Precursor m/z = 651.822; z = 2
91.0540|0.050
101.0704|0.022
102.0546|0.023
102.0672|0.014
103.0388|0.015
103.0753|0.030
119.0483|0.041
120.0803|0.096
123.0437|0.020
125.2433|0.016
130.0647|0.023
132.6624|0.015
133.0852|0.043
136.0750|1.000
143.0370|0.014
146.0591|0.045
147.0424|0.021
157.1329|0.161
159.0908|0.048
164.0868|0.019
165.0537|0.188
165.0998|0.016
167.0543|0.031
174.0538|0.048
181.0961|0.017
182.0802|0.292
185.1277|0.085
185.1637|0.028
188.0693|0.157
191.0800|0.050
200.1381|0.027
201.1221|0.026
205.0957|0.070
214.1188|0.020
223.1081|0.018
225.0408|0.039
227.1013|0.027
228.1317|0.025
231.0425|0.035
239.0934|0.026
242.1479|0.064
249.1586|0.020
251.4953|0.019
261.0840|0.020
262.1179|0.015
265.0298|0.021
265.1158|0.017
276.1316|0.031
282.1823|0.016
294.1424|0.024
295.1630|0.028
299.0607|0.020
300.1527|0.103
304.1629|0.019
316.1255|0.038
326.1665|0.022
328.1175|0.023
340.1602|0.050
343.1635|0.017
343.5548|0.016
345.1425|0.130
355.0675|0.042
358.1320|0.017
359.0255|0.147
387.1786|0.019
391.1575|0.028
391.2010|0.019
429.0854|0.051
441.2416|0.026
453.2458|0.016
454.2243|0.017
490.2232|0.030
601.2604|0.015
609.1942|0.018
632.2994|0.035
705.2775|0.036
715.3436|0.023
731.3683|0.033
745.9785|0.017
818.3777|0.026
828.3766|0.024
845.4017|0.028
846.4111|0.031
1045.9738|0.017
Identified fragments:
ion	m/z
y1 +Y	182.0802
y2 +Y	345.1425
b2 +IQ	242.1479
b5 +FEN	632.2994
b6 +V	731.3683
b7 +N	845.4017
b7-NH3	828.3766
FEN internal	391.1575
NVNI internal	441.2416
FENV internal	490.2232
Imm-Q	101.0704
Imm-E	102.0546
Imm-F	120.0803
Imm-Y	136.0750
Likeliest peptide: IQFENVNIYY
Confidence in the match: 99%
Mods: none
Formula: C62H87N13O18
Theoretical neutral mass: 1301.6292 Da
Bonds covered: 6 of 9
Protein's organism: Homo sapiens

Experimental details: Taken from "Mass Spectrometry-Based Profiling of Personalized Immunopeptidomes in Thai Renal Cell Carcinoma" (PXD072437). The sample is from Homo sapiens. Sample details: material: kidney tumour tissue; clinical group: renal cell carcinoma; extract: HLA class I immunopeptides (W6/32 immunoprecipitation); fraction: 6. The spectra come from peptides that were not subjected to protease digestion. Data acquired on Q Exactive HF.